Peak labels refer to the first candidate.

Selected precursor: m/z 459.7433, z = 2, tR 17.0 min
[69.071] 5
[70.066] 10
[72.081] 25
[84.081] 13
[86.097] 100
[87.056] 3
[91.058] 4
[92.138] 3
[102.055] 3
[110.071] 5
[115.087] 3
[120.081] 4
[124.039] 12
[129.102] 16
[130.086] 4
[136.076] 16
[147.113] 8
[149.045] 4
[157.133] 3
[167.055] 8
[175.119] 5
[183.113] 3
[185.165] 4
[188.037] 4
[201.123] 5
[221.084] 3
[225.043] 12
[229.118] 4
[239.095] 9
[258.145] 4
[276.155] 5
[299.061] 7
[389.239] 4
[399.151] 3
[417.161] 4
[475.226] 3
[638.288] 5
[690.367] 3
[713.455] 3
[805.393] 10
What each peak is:
86.097: immonium L/I
72.081: immonium V
129.102: y(1)-H2O
84.081: immonium K-NH3
805.393: y(7)
147.113: y(1)
201.123: a(2)
276.155: y(2)
389.239: y(3)
258.145: y(2)-H2O
417.161: DDSV internal
229.118: b(2)
130.086: y(1)-NH3
690.367: y(6)
102.055: immonium E
Interpretation: IDDSVIEK, 0.99
Modifications: none
Monoisotopic mass: 917.4706 Da
Mass error: +1.6 ppm
Intensity explained: 60%
Backbone bonds with an ion: 5 of 7
Source protein: 3-methyl-2-oxobutanoate hydroxymethyltransferase (panB, C7GCJ1)

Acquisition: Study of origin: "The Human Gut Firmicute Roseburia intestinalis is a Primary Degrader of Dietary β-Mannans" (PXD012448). Sample species: Roseburia intestinalis L1-82. Recorded for this sample: strain: L1-82; genome: PRJNA30005; medium: YCFA with 0.5% acetylated galactoglucomannan; time: mid-exponential phase. The peptides come from proteins digested with trypsin. The instrument in this experiment was Q Exactive; ions were fragmented by HCD.